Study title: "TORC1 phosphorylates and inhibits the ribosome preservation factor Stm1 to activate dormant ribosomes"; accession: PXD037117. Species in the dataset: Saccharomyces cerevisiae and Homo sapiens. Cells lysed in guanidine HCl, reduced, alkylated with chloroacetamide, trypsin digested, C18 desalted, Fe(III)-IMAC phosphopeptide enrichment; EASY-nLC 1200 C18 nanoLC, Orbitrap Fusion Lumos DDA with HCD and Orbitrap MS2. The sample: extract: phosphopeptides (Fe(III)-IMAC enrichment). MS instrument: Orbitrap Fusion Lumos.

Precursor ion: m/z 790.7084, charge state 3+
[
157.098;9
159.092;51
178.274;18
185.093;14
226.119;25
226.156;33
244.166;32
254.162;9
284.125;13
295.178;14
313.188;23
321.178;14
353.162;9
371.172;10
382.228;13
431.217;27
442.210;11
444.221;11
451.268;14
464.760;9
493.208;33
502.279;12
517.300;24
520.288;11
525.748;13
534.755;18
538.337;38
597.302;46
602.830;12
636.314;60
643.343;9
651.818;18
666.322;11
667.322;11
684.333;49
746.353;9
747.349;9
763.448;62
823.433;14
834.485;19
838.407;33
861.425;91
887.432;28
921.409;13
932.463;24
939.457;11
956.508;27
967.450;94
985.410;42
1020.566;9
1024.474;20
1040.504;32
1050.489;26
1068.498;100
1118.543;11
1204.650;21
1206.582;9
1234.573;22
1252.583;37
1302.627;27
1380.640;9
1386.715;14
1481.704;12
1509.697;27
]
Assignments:
244.17 y2
636.31 y5
861.43 y7
431.22 y7^2
932.46 y8
1118.54 y9
1302.63 y11
651.82 y11^2
254.16 b2
597.30 b5
684.33 b6
838.41 b8
967.45 b9
1068.50 b10
534.76 b10^2
1252.58 b12
1509.70 b14
226.16 y2-H2O
313.19 y3-H3PO4
157.10 y3-H3PO4^2
538.34 y5-H3PO4
747.35 y6-NH3
763.45 y7-H3PO4
382.23 y7-H3PO4^2
834.49 y8-H3PO4
1020.57 y9-H3PO4
1204.65 y11-H3PO4
602.83 y11-H3PO4^2
666.32 b6-H2O
1050.49 b10-H2O
525.75 b10-H2O^2
1234.57 b12-H2O
939.46 a9
1040.50 a10
1481.70 a14
185.09 internal SP
226.12 internal PQ
284.13 internal PGE
353.16 internal PSW-H2O
371.17 internal PSW
442.21 internal PSWA
451.27 internal PQPK
667.32 internal PSWAPQ
159.09 imm W
Match: RPEVDSPGETPSWAPQPKS(ph)PK (0.99)
Formula: C101H157N28O36P
Error: -0.8 ppm
Explained intensity: 78%
Bond coverage: 11 of 20
Residues the ladder does not order: R1-P2, E3-D5, P7-G8, P11-S12, P15-Q16, P17-S19, P20-K21